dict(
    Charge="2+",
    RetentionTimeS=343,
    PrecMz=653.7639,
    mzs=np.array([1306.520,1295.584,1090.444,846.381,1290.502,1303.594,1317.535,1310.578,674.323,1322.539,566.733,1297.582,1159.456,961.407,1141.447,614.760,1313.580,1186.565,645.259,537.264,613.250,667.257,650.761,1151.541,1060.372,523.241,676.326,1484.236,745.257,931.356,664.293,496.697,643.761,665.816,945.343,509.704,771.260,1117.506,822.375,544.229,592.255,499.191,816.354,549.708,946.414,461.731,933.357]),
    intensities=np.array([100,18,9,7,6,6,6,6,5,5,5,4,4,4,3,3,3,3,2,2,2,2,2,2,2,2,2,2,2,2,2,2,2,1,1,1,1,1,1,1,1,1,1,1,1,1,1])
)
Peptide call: SEEDGDHNRTF, 90%
Modified residues: none; Molecular formula: C52H75N17O23; Error: -6.8 ppm; Explained intensity: 55%; Backbone bonds with an ion: 6 of 10; Source protein: E3 ubiquitin-protein ligase MARCHF7 (MARCHF7, Q9H992); Organism: Homo sapiens; Order taken from the database: S1-E2, G5-D6, N8-T10
Peak assignments: {"y4": 537.264, "precursor-NH3++": 645.259, "y5": 674.323, "y7": 846.381, "y8": 961.407, "y9": 1090.444, "b10": 1141.447, "precursor": 1306.520}

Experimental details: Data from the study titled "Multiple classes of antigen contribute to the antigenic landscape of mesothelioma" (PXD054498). Organism: Homo sapiens. Sample details: material: pleural effusion cells; clinical group: epithelioid malignant pleural mesothelioma; extract: HLA class I peptides (W6/32 immunoprecipitation). These peptides were analyzed without prior protease digestion. The data come from Bruker Daltonics timsTOF series.